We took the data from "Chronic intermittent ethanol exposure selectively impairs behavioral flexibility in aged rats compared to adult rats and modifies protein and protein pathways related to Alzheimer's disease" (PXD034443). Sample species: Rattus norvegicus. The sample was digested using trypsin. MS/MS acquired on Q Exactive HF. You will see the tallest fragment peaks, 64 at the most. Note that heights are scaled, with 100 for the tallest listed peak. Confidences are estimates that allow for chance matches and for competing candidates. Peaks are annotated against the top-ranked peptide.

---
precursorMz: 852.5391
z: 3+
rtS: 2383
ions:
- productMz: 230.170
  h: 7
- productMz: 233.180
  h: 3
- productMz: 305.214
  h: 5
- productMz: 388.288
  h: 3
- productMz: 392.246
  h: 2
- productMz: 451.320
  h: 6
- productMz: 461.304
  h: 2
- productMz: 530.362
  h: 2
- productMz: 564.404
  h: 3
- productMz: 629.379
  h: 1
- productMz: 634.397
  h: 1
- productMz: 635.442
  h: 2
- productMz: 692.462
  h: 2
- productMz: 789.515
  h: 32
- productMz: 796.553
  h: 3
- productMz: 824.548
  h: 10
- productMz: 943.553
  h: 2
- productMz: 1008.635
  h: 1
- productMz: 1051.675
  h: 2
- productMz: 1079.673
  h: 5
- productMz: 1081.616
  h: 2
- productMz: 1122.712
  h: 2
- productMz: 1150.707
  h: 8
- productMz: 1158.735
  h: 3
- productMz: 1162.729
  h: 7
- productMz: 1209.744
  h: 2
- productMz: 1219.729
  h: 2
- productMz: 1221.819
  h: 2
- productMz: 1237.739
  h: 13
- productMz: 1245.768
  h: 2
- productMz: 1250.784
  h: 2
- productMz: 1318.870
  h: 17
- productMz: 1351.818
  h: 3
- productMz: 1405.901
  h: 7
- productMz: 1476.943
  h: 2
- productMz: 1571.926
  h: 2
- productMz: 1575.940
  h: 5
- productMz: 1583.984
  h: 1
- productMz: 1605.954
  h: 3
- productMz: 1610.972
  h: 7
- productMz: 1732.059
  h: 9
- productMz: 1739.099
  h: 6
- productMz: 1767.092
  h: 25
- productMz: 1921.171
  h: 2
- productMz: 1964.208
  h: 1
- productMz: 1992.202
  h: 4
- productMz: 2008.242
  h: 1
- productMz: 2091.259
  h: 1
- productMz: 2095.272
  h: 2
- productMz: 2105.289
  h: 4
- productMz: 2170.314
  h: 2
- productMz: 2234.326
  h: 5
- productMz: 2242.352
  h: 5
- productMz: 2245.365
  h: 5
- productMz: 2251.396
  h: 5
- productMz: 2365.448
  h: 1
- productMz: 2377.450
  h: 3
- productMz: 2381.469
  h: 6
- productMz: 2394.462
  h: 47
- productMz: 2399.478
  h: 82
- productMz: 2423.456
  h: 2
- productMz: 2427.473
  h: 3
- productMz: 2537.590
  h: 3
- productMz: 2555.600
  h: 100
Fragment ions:
305.21  cleaved tag
392.25  b1
451.32  y1
461.30  b3 2+
564.40  y2
635.44  y3
692.46  y4
789.52  y5
796.55  a2
824.55  b2
1008.64  b4
1051.68  a5
1079.67  b5
1122.71  a6
1150.71  b6
1209.74  a7
1219.73  b7-H2O
1221.82  y6
1237.74  b7
1318.87  y7
1405.90  y8
1476.94  y9
1732.06  y12
1739.10  a9
1767.09  b9
1921.17  b11
1964.21  a12
1992.20  b12
2105.29  b13
2555.60  prec
Top candidate: (tmtpro)-SK(tmtpro)PSAASPK(tmtpro)PGALK(tmtpro)
Confidence in the match: secure, 99%
Modified residues: a TMTpro tag on the N-terminus, a TMTpro tag on K2, a TMTpro tag on K9 and a TMTpro tag on K14; Molecular formula: C91[13C]28H203N21[15N]8O30; Calculated monoisotopic mass: 2554.5953 Da; Mass error: +0.1 ppm; Share of listed intensity explained: 55%; Bonds covered: 13 of 13; Precursor neutral mass: 2554.595 Da